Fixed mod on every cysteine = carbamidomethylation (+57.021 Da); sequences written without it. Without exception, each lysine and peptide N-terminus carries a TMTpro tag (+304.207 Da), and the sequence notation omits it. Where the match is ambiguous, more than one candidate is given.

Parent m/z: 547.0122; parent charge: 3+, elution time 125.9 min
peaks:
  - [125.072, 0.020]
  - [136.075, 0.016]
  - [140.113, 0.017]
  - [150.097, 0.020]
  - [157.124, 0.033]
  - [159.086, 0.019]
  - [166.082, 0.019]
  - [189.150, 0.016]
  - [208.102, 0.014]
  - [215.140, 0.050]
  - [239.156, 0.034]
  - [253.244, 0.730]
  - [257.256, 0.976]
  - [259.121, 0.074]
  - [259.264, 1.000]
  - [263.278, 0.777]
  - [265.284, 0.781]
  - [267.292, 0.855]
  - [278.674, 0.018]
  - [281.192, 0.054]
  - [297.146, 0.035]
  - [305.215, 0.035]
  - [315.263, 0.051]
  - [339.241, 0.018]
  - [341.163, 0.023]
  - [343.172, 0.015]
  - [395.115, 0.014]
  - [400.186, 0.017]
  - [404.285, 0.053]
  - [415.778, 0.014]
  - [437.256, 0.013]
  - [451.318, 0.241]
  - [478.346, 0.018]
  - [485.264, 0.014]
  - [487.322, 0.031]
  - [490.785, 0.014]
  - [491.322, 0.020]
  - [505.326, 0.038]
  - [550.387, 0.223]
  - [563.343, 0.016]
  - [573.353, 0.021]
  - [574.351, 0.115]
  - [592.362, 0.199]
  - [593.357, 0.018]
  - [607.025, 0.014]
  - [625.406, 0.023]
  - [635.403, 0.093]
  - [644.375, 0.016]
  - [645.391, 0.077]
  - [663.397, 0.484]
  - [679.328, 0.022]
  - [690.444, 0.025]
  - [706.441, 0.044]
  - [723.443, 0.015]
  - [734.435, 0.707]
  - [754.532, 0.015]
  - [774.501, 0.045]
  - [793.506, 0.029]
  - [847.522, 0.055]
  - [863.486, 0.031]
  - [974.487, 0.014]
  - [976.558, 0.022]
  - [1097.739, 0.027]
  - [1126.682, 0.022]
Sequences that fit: {"VTSAALELVK": "99%"}
Modified residues: only the fixed ones
Elemental formula: C62[13C]14H133N13[15N]4O21
Monoisotopic mass: 1638.0213 Da
Precursor error: -4.0 ppm
Intensity explained: 29%
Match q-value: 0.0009
Species: Cricetulus griseus
Observed mass: 1638.015 Da
Order not shown by the fragments: none
Assigned peaks: intact tag (305.215), b1 (404.285), y1 (451.318), b2-18 (487.322), b2 (505.326), y2 (550.387), b3-18 (574.351), b3 (592.362), a4 (635.403), b4-18 (645.391), b4 (663.397), a5 (706.441), b5 (734.435), y4-18 (774.501), b6 (847.522), b7 (976.558)

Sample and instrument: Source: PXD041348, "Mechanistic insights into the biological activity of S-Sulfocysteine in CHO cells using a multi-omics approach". Organism of origin: Cricetulus griseus. The sample: run type: fraction series; strain: CHO-K1 GS; material: cells; extract: tryptic peptides, high pH reversed-phase fraction; fraction: fraction 3. The protease used was trypsin. These spectra were measured on timsTOF Pro.